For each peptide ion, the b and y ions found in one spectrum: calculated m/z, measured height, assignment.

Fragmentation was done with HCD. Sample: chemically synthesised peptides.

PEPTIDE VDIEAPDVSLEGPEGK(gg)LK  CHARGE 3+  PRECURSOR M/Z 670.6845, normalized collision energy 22
MZ 741.894 INT 100 [y13++]
MZ 777.412 INT 80 [y14++]
MZ 841.933 INT 63 [y15++]
MZ 898.475 INT 58 [y16++]
MZ 955.989 INT 30 [y17++]
MZ 215.103 INT 24 [b2]
MZ 785.452 INT 20 [y6]
MZ 971.516 INT 20 [y8]
MZ 421.740 INT 14 [y7++]
MZ 528.266 INT 13 [b5]
MZ 328.187 INT 12 [b3]
MZ 393.229 INT 12 [y6++]
MZ 457.229 INT 11 [b4]
MZ 1171.632 INT 9 [y10]
MZ 926.447 INT 7 [b9]
MZ 559.356 INT 5 [y4]
MZ 839.415 INT 5 [b8]
MZ 1084.600 INT 5 [y9]
MZ 486.261 INT 4 [y8++]
MZ 542.803 INT 4 [y9++]
MZ 586.320 INT 4 [y10++]
MZ 625.319 INT 3 [b6]
MZ 740.346 INT 3 [b7]
MZ 147.113 INT 2 [y1]
MZ 260.197 INT 2 [y2]
MZ 635.854 INT 2 [y11++]
MZ 688.399 INT 2 [y5]
MZ 1039.531 INT 2 [b10]
MZ 1168.573 INT 2 [b11]
MZ 1482.780 INT 2 [y13]
MZ 693.367 INT 1 [y12++]
MZ 1225.595 INT 1 [b12]
MZ 1270.700 INT 1 [y11]

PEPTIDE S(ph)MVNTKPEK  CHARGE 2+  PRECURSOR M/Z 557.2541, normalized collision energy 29
MZ 716.394 INT 100 [y6]
MZ 373.208 INT 40 [y3]
MZ 815.462 INT 40 [y7]
MZ 408.235 INT 28 [y7++]
MZ 602.351 INT 18 [y5]
MZ 473.755 INT 17 [y8++]
MZ 501.303 INT 14 [y4]
MZ 147.113 INT 13 [y1]
MZ 398.115 INT 10 [b3]
MZ 299.046 INT 7 [b2]
MZ 946.503 INT 5 [y8]
MZ 276.155 INT 4 [y2]
MZ 358.701 INT 3 [y6++]
MZ 613.205 INT 2 [b5]
MZ 967.395 INT 1 [b8]

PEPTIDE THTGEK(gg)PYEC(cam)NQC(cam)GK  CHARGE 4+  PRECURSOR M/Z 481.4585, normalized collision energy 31
MZ 239.114 INT 100 [b2]
MZ 364.165 INT 78 [y3]
MZ 384.685 INT 70 [b6++]
MZ 526.226 INT 55 [b5]
MZ 204.134 INT 45 [y2]
MZ 578.232 INT 44 [y9++]
MZ 606.266 INT 37 [y5]
MZ 492.223 INT 32 [y4]
MZ 340.162 INT 30 [b3]
MZ 433.212 INT 28 [b7++]
MZ 768.363 INT 28 [b6]
MZ 766.297 INT 27 [y6]
MZ 895.340 INT 21 [y7]
MZ 147.113 INT 20 [y1]
MZ 514.743 INT 19 [b8++]
MZ 659.280 INT 15 [b10++]
MZ 1058.403 INT 15 [y8]
MZ 397.183 INT 11 [b4]